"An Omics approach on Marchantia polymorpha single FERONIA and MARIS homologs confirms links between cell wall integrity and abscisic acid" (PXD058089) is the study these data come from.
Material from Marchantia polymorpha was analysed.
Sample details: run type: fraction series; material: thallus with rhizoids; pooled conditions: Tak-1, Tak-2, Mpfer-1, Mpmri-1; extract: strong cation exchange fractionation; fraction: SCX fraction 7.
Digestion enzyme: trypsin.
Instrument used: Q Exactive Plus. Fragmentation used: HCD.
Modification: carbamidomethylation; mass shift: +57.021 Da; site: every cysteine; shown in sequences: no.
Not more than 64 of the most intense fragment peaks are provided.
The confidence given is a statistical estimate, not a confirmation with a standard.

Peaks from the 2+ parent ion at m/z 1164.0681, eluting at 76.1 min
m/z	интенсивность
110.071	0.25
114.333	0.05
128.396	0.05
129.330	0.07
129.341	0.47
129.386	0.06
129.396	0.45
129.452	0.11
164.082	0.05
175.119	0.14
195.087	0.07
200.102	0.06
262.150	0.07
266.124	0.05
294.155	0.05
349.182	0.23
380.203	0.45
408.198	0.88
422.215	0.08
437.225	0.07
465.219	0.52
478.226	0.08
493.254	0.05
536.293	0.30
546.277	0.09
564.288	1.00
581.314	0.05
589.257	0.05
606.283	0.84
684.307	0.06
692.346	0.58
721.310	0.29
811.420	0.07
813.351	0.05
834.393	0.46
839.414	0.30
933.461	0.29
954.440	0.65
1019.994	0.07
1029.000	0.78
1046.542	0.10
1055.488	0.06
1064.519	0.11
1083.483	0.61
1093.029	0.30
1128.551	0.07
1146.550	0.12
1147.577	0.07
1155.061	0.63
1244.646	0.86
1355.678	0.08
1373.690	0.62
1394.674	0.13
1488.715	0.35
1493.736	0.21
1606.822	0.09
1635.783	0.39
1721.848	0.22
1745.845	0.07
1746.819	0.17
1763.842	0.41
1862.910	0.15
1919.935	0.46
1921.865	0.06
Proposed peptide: AAGAHGVQFDEPTLVLDQESSR
Est. probability: 99%
Could also be: none found
Mass error: +1.2 ppm | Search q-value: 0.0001 | Precursor neutral mass: 2326.122 Da
What each peak is: 110.071 is imm H | 175.119 is y1 | 195.087 is int(HG) | 200.102 is b3 | 262.150 is y2 | 266.124 is int(GAH) | 294.155 is int(HGV) | 349.182 is y3 | 380.203 is a5 | 408.198 is b5 | 422.215 is int(HGVQ) | 437.225 is a6 | 465.219 is b6 | 478.226 is y4 | 536.293 is a7 | 546.277 is b7-H2O | 564.288 is b7 | 589.257 is y5-NH3 | 606.283 is y5 | 692.346 is b8 | 721.310 is y6 | 811.420 is a9 | 834.393 is y7 | 839.414 is b9 | 933.461 is y8 | 954.440 is b10 | 1019.994 is y18-H2O^2+ | 1029.000 is y18^2+ | 1046.542 is y9 | 1055.488 is a11 | 1064.519 is y19^2+ | 1083.483 is b11 | 1093.029 is y20^2+ | 1128.551 is y21^2+ | 1155.061 is precursor-H2O^2+ | 1244.646 is y11 | 1355.678 is y12-H2O | 1373.690 is y12 | 1394.674 is b14 | 1488.715 is y13 | 1493.736 is b15 | 1606.822 is b16 | 1635.783 is y14 | 1721.848 is b17 | 1745.845 is y15-H2O | 1746.819 is y15-NH3 | 1763.842 is y15 | 1862.910 is y16 | 1919.935 is y17